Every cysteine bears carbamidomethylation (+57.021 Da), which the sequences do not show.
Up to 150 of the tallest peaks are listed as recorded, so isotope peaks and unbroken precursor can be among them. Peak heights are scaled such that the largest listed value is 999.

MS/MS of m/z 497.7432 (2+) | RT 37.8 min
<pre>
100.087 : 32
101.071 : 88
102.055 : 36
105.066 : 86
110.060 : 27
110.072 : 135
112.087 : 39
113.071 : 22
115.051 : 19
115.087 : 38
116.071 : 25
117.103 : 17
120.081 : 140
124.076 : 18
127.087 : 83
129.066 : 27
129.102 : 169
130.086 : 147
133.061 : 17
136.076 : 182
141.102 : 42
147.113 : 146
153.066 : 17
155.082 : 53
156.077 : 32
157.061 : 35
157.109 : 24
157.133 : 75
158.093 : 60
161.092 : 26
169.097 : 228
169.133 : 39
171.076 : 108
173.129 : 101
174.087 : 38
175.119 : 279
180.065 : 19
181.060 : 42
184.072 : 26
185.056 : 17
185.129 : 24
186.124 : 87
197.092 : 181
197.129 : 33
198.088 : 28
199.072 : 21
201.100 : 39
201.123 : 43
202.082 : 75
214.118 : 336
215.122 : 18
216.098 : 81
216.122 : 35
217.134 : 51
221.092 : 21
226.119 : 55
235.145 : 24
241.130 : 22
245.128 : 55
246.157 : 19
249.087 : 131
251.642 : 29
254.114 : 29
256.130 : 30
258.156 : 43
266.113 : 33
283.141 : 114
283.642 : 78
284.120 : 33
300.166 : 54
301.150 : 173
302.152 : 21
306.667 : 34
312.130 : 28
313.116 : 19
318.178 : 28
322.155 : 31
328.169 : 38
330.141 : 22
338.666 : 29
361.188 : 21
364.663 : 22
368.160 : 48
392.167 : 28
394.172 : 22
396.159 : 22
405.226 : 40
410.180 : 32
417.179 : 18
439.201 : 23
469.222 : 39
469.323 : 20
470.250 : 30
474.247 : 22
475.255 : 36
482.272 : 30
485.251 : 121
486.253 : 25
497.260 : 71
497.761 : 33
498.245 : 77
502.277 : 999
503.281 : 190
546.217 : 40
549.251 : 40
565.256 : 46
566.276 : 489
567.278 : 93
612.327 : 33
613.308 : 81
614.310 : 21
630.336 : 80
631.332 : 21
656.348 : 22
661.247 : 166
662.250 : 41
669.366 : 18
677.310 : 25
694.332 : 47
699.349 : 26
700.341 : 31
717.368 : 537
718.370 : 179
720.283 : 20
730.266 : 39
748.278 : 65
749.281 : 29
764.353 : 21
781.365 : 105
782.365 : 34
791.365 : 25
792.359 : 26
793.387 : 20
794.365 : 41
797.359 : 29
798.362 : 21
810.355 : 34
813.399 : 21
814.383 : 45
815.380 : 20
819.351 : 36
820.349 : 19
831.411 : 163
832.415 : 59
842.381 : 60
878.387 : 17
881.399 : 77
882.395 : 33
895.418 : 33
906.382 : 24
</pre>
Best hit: VNSQPFM[Oxidation]R, probability 0.99
Molecular formula: C42H67N13O13S | Calculated mass: 993.4702 Da | Mass error: +1.7 ppm | Matched intensity: 48% | Backbone bonds with an ion: 6 of 7 | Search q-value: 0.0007
Marked peaks:
Q immonium 101.071
R-NH3 immonium 112.087
F immonium 120.081
y1-H2O+ 157.109
y1-NH3+ 158.093
y1+ 175.119
a2+ 186.124
b2-NH3+ 197.092
b2+ 214.118
b2+ isotope 215.122
y2-CH4SO+ 258.156
b3-H2O+ 283.141
b3+ 301.150
b3+ isotope 302.152
internal NSQ-H2O 312.130
y2+ 322.155
internal NSQ 330.141
y3-CH4SO+ 405.226
y7-H2O++ 439.201
y3+ 469.222
y4-CH4SO+ 502.277
y4-CH4SO+ isotope 503.281
y4-NH3+ 549.251
y4+ 566.276
y4+ isotope 567.278
y5-CH4SO+ 630.336
y5-NH3+ 677.310
y5+ 694.332
y6-CH4SO+ 717.368
y6-CH4SO+ isotope 718.370
y6+ 781.365
y6+ isotope 782.365
y7-CH4SO+ 831.411
y7-CH4SO+ isotope 832.415
y7-NH3+ 878.387

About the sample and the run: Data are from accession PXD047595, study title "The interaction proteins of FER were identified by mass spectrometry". This one is from Arabidopsis thaliana. Recorded for this sample: genotype: FER-GFP transgenic; treatment: FER-GFP pull-down. Enzymatic digestion was performed using trypsin. MS instrument: Q Exactive Plus | fragmentation: HCD.